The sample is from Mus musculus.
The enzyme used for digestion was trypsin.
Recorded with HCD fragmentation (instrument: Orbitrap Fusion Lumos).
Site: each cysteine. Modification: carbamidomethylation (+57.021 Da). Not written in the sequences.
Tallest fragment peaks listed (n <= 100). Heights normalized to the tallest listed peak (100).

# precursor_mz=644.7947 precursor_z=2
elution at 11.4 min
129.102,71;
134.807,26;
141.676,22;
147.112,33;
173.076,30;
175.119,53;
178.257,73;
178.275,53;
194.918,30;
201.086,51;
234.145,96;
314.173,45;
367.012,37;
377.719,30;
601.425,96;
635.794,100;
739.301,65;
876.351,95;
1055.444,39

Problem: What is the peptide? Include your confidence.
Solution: EALVHCETDSK
Match confidence: 0.99
Other candidates: none

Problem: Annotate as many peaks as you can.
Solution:
mz,ion
147.11,y1
234.15,y2
739.30,y6
876.35,y7
201.09,b2
314.17,b3
1055.44,b9
129.10,y1-H2O
635.79,precursor-H2O^2

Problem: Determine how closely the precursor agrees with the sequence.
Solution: Taking 644.7955 as the calculated m/z, the error equals -1.3 ppm.

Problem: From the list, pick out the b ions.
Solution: b2, b3 and b9.